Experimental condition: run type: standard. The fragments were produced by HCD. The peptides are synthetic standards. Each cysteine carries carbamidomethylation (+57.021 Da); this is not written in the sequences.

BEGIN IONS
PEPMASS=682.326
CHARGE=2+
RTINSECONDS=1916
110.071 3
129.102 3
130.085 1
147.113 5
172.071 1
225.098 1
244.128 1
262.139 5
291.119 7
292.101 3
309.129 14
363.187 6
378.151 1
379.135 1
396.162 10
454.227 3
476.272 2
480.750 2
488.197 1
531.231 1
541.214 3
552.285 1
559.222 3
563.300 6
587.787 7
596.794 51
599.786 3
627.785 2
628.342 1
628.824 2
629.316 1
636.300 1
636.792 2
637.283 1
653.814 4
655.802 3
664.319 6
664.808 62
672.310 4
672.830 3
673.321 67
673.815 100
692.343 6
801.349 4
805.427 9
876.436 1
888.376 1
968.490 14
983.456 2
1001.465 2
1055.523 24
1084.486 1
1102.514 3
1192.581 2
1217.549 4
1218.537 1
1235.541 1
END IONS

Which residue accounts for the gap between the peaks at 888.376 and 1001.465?
The gap comes to 113.089. The residue that fits is leucine or isoleucine (L/I), residue mass 113.084.

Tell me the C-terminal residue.
Residue: lysine (K).

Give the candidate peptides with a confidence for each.
GNHSYLESLTDK
Confidence: very strong

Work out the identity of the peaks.
y1 147.113
y2 262.139
y3 363.187
y4 476.272
y5 563.300
y6 692.343
y7 805.427
y8 968.490
y9 1055.523
y10 1192.581
y10²⁺ 596.794
y11²⁺ 653.814
b2 172.071
b3 309.129
b4 396.162
b5 559.222
b6 672.310
b7 801.349
b8 888.376
b9 1001.465
b10 1102.514
b11 1217.549
y1-H2O 129.102
y1-NH3 130.085
y2-H2O 244.128
y10-H2O²⁺ 587.787
b3-H2O 291.119
b3-NH3 292.101
b4-H2O 378.151
b4-NH3 379.135
b5-H2O 541.214
b9-H2O 983.456
a5 531.231
parent-H2O²⁺ 673.321
parent-NH3²⁺ 673.815
HS internal 225.098
immonium H 110.071

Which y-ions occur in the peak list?
y1, y2, y3, y4, y5, y6, y7, y8, y9, y10 and y11.

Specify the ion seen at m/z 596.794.
The m/z 596.794 peak is y10²⁺, meaning the last 10 residues (HSYLESLTDK), charge 2+.

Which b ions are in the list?
b2, b3, b4, b5, b6, b7, b8, b9, b10 and b11.

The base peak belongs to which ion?
The peak at m/z 673.815 is the ion parent-NH3²⁺, which here means the whole peptide after loss of ammonia.